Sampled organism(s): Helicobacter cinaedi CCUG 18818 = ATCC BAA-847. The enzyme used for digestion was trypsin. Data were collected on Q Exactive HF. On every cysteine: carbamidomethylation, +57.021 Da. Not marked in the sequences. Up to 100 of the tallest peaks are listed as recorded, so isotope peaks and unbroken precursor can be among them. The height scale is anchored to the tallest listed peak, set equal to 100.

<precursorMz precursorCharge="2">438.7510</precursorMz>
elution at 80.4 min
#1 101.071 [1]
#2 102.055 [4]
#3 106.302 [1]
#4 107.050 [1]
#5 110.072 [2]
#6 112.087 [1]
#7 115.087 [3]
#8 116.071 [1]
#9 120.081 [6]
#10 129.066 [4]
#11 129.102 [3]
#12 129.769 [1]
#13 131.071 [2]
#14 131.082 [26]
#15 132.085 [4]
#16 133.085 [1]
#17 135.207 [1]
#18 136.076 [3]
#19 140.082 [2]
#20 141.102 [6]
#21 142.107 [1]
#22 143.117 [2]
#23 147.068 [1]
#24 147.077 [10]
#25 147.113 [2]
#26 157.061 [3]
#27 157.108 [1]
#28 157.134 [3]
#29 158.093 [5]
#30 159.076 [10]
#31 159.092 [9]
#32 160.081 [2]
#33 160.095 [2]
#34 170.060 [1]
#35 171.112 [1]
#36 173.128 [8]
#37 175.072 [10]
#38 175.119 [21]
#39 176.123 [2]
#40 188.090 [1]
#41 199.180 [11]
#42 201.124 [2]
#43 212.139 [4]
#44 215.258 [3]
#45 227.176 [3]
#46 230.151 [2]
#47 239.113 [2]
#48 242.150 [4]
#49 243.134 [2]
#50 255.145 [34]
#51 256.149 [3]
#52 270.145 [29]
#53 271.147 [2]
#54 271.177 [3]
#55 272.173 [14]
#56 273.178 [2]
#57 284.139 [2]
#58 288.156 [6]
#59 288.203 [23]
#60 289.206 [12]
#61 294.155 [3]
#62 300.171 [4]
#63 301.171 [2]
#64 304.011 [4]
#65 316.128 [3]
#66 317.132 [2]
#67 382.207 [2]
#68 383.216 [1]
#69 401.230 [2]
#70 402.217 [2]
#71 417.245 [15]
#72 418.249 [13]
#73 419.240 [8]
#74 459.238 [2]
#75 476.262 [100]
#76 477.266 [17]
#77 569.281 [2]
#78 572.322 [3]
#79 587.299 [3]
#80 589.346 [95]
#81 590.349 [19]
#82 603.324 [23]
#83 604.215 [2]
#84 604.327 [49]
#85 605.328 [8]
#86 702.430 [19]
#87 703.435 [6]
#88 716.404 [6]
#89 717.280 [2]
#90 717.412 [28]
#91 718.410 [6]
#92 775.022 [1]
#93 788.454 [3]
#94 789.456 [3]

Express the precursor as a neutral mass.
875.487 Da. Working: subtract the proton mass 1.00728 from the m/z, then multiply by 2.

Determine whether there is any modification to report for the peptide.
No modification to report.

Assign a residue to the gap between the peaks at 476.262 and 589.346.
It works out to 113.084, which fits leucine or isoleucine (L/I) (residue mass 113.084).

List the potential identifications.
1. SSILGFPR (almost certain, 99%)

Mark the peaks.
imm R-NH3: 112.087
imm F: 120.081
int(LG-CO): 143.117
a2: 147.077
b2-H2O: 157.061
y1-H2O: 157.108
y1-NH3: 158.093
int(LG): 171.112
int(SI-CO): 173.128
b2: 175.072
y1: 175.119
y1 M+1: 176.123
int(IL-CO): 199.180
int(SI): 201.124
int(IL): 227.176
y2-NH3: 255.145
y2-NH3 M+1: 256.149
b3-H2O: 270.145
b3-H2O M+1: 271.147
y2: 272.173
y2 M+1: 273.178
b3: 288.156
y3-H2O: 401.230
y3-NH3: 402.217
y3: 419.240
y4-NH3: 459.238
y4: 476.262
y4 M+1: 477.266
y5-NH3: 572.322
y5: 589.346
y5 M+1: 590.349
y6: 702.430
y6 M+1: 703.435

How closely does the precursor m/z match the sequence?
Calculated m/z 438.7505 implies an error of +1.1 ppm.

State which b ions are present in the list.
b2 and b3.

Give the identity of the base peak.
The ion at m/z 476.262 is y4, corresponding to the last 4 residues (GFPR), charge 1+.